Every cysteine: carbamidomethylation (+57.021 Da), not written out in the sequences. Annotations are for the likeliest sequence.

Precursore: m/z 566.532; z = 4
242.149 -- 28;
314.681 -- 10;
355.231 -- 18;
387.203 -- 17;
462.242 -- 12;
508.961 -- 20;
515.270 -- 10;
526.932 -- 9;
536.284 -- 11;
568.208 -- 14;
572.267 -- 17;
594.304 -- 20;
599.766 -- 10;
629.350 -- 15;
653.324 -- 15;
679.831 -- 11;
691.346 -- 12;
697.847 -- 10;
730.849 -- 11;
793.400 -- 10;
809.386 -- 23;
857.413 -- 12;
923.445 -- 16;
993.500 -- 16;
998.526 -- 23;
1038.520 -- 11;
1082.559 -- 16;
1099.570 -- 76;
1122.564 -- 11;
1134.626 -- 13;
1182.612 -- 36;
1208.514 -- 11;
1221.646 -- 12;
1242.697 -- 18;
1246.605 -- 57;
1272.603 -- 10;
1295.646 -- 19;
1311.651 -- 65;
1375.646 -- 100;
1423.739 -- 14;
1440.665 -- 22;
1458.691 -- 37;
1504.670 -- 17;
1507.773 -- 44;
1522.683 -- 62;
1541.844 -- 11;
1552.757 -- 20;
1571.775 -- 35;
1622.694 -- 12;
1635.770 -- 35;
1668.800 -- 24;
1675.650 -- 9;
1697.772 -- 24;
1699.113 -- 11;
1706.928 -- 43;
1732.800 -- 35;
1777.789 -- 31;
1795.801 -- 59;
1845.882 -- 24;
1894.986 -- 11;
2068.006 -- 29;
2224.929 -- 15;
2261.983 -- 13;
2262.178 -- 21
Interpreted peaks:
y5	594.30
y8 +FTR	998.53
y9 +T	1099.57
y10 +M[+15.9949]	1246.61
y11 +E	1375.65
y12 +M[+15.9949]	1522.68
y13 +L	1635.77
y14 +C	1795.80
b2 +IQ	242.15
b3 +L	355.23
y10-CH4SO	1182.61
y11-CH4SO	1311.65
y12-CH4SO	1458.69
y12-H2O	1504.67
y13-CH4SO	1571.78
y13-H2O++	809.39
y14-H2O	1777.79
int(LLC)	387.20
Proposed peptides:
1. IQLLCLM[+15.9949]EM[+15.9949]TFTRPANHR (prob. 0.99)
Intensity explained: 50%
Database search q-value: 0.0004
Protein: 26S proteasome non-ATPase regulatory subunit 13 (Psmd13, Q9WVJ2)
Location: 272-289
Protein's organism: Mus musculus
Precursor neutral mass: 2262.099 Da

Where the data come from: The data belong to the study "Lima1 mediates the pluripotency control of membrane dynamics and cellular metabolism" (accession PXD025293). Sample: Mus musculus. Recorded for this sample: treatment: proximity-dependent biotinylation of Lima1 interactors; extract: anti-biotin antibody enrichment of biotinylated peptides. The protease used was trypsin. Measurements were performed with timsTOF Pro as the instrument. Fragment m/z values are singly charged equivalents where a charge could be assigned, and as recorded otherwise.